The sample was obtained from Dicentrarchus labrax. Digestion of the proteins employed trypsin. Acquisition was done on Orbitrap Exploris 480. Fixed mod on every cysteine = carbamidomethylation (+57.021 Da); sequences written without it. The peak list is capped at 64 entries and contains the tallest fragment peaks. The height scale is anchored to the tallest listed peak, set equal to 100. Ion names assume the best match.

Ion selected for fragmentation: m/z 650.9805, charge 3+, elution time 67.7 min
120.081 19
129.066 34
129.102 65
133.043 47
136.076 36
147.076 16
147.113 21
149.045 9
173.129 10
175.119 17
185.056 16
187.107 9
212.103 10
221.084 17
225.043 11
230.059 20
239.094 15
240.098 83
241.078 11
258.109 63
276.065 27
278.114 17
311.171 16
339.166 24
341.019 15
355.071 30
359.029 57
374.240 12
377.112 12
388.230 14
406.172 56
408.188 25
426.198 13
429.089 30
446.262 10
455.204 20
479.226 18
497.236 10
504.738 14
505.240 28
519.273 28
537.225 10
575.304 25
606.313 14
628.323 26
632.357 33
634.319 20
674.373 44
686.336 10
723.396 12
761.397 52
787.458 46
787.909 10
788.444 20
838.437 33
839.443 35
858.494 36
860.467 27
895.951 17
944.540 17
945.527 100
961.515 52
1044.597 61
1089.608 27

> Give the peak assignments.
175.119 (y1), 388.230 (y3), 519.273 (y4), 632.357 (y5), 761.397 (y6), 860.467 (y7), 961.515 (y8), 1089.608 (y9), 723.396 (y12^2), 787.909 (y13^2), 838.437 (y14^2), 895.951 (y15^2), 276.065 (b2), 377.112 (b3), 133.043 (a1)

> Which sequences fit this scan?
CDTEDQIKTVELMVNR
Estimated confidence: very high
Not ruled out: none found